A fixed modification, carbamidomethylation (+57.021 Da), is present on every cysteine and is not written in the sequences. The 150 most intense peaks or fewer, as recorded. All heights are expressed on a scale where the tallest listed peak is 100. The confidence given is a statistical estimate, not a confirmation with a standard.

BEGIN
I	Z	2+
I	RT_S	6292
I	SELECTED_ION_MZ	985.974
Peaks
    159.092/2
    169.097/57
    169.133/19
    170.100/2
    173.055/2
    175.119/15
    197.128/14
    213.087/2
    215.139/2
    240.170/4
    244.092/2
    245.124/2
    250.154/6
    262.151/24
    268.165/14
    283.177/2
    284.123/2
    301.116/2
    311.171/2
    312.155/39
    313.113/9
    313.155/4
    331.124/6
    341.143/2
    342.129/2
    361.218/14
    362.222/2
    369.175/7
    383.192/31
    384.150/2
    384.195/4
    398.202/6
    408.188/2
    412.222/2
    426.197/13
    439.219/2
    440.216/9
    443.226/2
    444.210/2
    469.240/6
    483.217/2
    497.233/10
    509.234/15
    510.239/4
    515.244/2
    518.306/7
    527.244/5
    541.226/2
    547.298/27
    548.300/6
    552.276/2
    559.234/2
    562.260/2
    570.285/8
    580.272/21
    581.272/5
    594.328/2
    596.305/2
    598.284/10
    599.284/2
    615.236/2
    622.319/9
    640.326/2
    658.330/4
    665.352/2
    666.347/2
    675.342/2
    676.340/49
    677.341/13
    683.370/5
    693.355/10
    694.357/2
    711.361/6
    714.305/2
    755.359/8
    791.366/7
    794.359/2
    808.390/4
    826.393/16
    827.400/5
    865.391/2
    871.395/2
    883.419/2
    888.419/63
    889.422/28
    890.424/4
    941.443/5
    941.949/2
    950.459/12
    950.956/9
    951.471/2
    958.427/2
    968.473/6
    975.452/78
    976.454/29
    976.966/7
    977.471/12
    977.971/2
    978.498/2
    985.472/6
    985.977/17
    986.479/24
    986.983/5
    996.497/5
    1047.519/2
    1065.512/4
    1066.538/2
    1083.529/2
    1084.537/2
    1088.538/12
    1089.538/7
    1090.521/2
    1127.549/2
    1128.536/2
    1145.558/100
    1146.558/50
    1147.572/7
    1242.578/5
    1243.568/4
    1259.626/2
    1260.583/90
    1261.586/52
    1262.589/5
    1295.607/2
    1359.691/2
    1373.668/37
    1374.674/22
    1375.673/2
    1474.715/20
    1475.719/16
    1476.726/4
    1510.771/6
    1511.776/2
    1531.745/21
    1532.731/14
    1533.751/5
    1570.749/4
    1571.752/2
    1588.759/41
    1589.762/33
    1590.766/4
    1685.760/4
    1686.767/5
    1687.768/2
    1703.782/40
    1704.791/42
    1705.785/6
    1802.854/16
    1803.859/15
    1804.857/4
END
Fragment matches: y10 (1145.558), y11 (1260.583), y8 (975.452), y7 (888.419), b2 (169.097), y11 13C (1261.586), y10 13C (1146.558), y5 (676.340), y16 13C (1704.791), y15 (1588.759), y16 (1703.782), PVD internal (312.155), y12 (1373.668), y15 13C (1589.762), b4 (383.192), y8 13C (976.454), y7 13C (889.422), y4 (547.298), y2 (262.151), p++ 13C (986.479), y12 13C (1374.674), b7-H2O (580.272), y14 (1531.745), y13 (1474.715), PV-CO internal (169.133), p++ (985.977), y17 (1802.854), y13 13C (1475.719), b9 (826.393), y1 (175.119), y17 13C (1803.859), b3 (268.165), PV internal (197.128), y3 (361.218), PVDGG internal (426.197), y5 13C (677.341), y18++ (950.459), y9 (1088.538), p-NH3++ (977.471), b8-H2O (693.355), b7 (598.284), b6 (497.233), b5 (440.216), y18++ 13C (950.956), a7 (570.285), PVDG internal (369.175), y6 (791.366), y9 13C (1089.538), y16 13C2 (1705.785), b3-H2O (250.154), b8 (711.361), DGGT internal (331.124), y4 13C (548.300), a6 (469.240), y11-H2O (1242.578), y16-NH3 (1686.767), y11 13C2 (1262.589), p++ 13C2 (986.983), PVDGGT internal (527.244), b9 13C (827.400), a8 (683.370), y18-H2O++ (941.443), b7-H2O 13C (581.272), b11 (996.497), y16-H2O (1685.760), y15 13C2 (1590.766), y15-H2O (1570.749), a3 (240.170), PVD internal 13C (313.155), y17 13C2 (1804.857), b12-H2O (1065.512), b4 13C (384.195), y7 13C2 (890.424), y13 13C2 (1476.726), b9-H2O (808.390), y5-H2O (658.330), b10 (883.419), y8-NH3 (958.427), b7 13C (599.284), b12 (1083.529), y10-H2O (1127.549), y2-NH3 (245.124), y15-H2O 13C (1571.752), y12 13C2 (1375.673), TI internal (215.139), b8-H2O 13C (694.357), b14 (1295.607), a5 (412.222), y18-H2O++ 13C (941.949), PD internal (213.087), imm(W) (159.092), y16-NH3 13C (1687.768), y10-NH3 (1128.536), b2 13C (170.100), b12 13C (1084.537), PDE internal (342.129), y3 13C (362.222), p-NH3++ 13C (977.971), DG internal (173.055), y7-NH3 (871.395), PDEWVS internal (714.305)
Top candidate: APVDGGTIDGLSPDEWVSR (prob. 0.99)
Modified residues: none; Elemental formula: C85H131N23O31; Calculated monoisotopic mass: 1969.9381 Da; Bond coverage: 18 of 18; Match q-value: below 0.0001; Protein: Sarcosine oxidase, alpha subunit family (SPO2345, Q5LQY7); Residues: 209-227; Stretches of unproven order: none

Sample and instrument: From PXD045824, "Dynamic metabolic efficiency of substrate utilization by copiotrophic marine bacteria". Species listed for the study: Alteromonas macleodii and Ruegeria pomeroyi DSS-3. Experimental condition: strain: DSS-3; material: cells; medium: acetate. Digested with trypsin. Run on Orbitrap Fusion.